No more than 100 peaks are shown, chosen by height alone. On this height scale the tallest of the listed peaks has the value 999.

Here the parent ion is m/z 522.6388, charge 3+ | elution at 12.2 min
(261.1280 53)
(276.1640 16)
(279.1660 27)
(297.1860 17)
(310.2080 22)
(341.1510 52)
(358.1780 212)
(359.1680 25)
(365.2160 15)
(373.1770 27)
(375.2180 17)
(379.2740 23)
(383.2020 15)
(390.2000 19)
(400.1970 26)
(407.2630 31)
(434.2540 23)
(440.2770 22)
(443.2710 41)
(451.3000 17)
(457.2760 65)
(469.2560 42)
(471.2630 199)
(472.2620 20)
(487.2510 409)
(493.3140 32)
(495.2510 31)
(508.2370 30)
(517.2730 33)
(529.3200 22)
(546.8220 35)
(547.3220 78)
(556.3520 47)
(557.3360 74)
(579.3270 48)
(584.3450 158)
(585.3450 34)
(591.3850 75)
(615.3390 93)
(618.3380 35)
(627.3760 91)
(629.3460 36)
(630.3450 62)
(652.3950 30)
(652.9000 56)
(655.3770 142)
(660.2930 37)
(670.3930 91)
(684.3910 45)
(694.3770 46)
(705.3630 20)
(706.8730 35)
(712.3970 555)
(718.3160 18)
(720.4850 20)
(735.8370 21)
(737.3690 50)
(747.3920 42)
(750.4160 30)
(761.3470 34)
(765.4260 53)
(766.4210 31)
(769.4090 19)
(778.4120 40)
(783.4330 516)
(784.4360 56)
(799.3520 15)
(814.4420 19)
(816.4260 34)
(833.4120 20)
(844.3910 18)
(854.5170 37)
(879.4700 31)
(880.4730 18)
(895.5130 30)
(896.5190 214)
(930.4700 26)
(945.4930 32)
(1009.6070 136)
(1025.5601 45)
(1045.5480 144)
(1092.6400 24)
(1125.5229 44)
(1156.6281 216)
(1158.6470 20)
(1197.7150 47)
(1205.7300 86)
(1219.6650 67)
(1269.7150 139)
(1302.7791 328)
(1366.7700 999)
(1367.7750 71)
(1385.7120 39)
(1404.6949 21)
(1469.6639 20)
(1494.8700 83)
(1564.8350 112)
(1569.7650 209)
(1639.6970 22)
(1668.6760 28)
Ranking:
* AKPLM[+15.9949]LIAPKPQDK	very strong, 99%
Chemical formula: C71H124N18O19S
Share of listed intensity explained: 64%
Bond coverage: 12 of 13
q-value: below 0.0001
Precursor neutral mass: 1564.895 Da
Order taken from the database: D13-K14
Ion assignments:
* 390.2000 = y3
* 487.2510 = y4
* 615.3390 = y5
* 712.3970 = y6
* 783.4330 = y7
* 896.5190 = y8
* 1009.6070 = y9
* 1156.6281 = y10
* 1269.7150 = y11
* 1366.7700 = y12
* 1494.8700 = y13
* 297.1860 = b3
* 670.3930 = b6
* 854.5170 = b8
* 652.9000 = b12++
* 373.1770 = y3-NH3
* 694.3770 = y6-H2O
* 765.4260 = y7-H2O
* 1092.6400 = y10-CH4SO
* 1205.7300 = y11-CH4SO
* 1302.7791 = y12-CH4SO
* 493.3140 = b5-CH4SO
* 261.1280 = internal-LM[+15.9949]
* 358.1780 = internal-PLM[+15.9949]
* 471.2630 = internal-PLM[+15.9949]L
* 584.3450 = internal-PLM[+15.9949]LI
* 472.2620 = internal-PLM[+15.9949]L isotope
* 585.3450 = internal-PLM[+15.9949]LI isotope
* 784.4360 = y7 isotope
* 1367.7750 = y12 isotope

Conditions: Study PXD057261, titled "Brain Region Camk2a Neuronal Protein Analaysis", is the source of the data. Organism of origin: Mus musculus. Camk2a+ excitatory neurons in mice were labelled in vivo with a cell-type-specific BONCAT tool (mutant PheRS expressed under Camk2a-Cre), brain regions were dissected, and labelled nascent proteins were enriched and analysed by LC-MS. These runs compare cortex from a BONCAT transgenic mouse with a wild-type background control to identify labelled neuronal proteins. For digestion, trypsin was used. Acquisition instrument: timsTOF Pro.